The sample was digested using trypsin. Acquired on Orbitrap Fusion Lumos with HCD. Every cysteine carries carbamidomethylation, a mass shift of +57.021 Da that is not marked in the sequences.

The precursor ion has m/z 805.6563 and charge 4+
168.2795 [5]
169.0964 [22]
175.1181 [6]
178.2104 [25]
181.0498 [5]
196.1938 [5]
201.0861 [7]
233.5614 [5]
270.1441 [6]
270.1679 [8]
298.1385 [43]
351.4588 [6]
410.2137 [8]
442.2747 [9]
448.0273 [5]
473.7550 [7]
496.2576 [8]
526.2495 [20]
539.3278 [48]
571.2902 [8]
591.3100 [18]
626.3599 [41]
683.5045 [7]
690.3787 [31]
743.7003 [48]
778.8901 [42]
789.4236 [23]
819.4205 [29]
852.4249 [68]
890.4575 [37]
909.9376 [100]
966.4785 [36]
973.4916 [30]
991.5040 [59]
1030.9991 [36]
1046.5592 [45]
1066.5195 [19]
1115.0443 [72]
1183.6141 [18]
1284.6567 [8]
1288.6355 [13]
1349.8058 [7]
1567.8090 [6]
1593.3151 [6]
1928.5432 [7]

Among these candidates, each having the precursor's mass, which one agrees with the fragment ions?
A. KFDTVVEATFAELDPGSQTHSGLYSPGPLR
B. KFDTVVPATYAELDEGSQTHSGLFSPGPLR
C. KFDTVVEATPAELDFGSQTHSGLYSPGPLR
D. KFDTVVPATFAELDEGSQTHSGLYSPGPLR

(C)

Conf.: secure
Peaks accounted for:
909.9376 y17++
1115.0443 y21++
852.4249 y16++
991.5040 b9
539.3278 y5
743.7003 y21+++
1046.5592 y10
298.1385 internal PAE
778.8901 y15++
626.3599 y6
890.4575 b8
1030.9991 y19++
966.4785 y18++
690.3787 b6
973.4916 b9-H2O
819.4205 b7
789.4236 y7
169.0964 internal PA
526.2495 internal PAELD
1066.5195 y20++
1183.6141 y11
591.3100 b5
1288.6355 b12
442.2747 y4
410.2137 b7++
270.1679 y5++
1284.6567 y12
496.2576 b9++
571.2902 b11-H2O++
201.0861 internal EA
270.1441 internal ATP
175.1181 y1